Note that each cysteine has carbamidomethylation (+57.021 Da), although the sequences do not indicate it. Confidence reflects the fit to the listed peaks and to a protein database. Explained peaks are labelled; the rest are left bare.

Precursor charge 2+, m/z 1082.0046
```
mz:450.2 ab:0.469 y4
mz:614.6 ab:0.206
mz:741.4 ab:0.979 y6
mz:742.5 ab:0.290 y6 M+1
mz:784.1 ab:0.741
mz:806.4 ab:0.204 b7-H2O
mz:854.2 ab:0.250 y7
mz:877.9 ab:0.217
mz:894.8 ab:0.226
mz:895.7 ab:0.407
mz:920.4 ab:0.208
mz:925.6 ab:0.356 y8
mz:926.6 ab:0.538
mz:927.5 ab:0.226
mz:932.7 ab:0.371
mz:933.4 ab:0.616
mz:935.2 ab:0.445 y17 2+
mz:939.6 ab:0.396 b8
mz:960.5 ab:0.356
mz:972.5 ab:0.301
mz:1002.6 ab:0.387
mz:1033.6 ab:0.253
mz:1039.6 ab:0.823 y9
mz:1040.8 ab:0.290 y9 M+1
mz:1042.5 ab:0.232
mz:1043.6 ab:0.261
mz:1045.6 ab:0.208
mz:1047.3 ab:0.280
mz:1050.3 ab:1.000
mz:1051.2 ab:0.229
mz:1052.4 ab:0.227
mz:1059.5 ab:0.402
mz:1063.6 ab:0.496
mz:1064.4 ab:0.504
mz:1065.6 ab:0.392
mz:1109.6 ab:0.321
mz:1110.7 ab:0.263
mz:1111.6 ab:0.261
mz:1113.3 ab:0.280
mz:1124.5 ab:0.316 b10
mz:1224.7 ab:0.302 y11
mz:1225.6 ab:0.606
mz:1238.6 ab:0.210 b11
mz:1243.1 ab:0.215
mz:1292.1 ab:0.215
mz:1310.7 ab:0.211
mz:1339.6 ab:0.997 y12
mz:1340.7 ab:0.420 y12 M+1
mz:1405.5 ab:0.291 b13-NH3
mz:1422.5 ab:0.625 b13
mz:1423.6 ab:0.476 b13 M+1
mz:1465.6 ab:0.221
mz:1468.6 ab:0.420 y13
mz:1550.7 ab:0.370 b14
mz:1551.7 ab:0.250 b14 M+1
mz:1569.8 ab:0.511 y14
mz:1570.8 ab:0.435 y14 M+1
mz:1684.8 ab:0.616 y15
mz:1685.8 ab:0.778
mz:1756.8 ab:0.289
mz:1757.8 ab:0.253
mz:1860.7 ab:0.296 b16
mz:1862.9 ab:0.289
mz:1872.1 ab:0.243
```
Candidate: FM(ox)IADTEDGQNAIQYFGVK (high)
Modified residues: oxidation on M2
Elemental formula: C96H143N23O32S
Calculated monoisotopic mass: 2161.9990 Da
Error: -2.0 ppm
Explained intensity: 45%
Protein match: Protein disulfide-isomerase (KP509_04G023900, A0A8T2UR69)
Location: 304-322
Protein's organism: Ceratopteris richardii
Order taken from the database: F1-M2, I3-A4, G9-Q10, G17-K19

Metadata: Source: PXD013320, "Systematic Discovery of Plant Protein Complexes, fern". Species sampled: Ceratopteris richardii. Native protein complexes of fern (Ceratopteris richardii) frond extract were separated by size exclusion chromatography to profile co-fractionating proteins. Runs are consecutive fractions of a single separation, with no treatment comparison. Recorded for this sample: run type: fraction series; material: frond extract; extract: native extract, size exclusion chromatography. Protease for the digest: trypsin. The data come from Orbitrap Fusion. Fragment masses are of low resolution, good to about 0.5 m/z.